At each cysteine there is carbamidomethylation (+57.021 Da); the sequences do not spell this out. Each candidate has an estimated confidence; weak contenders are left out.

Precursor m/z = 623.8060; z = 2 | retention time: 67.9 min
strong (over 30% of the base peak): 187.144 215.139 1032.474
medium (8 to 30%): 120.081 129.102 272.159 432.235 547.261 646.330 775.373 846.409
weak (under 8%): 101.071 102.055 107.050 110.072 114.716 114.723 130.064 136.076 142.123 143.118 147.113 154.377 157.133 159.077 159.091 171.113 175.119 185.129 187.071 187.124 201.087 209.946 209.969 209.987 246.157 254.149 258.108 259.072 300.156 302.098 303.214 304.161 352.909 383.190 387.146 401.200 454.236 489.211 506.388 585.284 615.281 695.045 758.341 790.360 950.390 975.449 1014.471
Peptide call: TLGEAEVDWAR, probability 99%
Elemental formula: C54H83N15O19
Monoisotopic mass: 1245.5990 Da
Matched intensity: 81%
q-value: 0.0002
Observed mass: 1245.597 Da
Stretches of unproven order: T1-L2
Ions assigned: imm E (102.06), int(LG-CO) (143.12), int(GE-CO) (159.08), imm W (159.09), int(LG) (171.11), y1 (175.12), int(GE) (187.07), a2 (187.14), int(EA) (201.09), b2 (215.14), y2 (246.16), b3-H2O (254.15), int(GEA) (258.11), b3 (272.16), int(LGE) (300.16), b4-H2O (383.19), b4 (401.20), y3 (432.24), y4 (547.26), y5 (646.33), y6-NH3 (758.34), y6 (775.37), y7 (846.41), y8 (975.45), y9-H2O (1014.47), y9 (1032.47)

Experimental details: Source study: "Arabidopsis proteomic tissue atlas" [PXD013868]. The material is from Arabidopsis thaliana. Recorded for this sample: strain: Columbia-0; genotype: wild type. Peptides were produced with trypsin as the protease. Tandem mass spectra were obtained on Q Exactive HF by means of HCD fragmentation.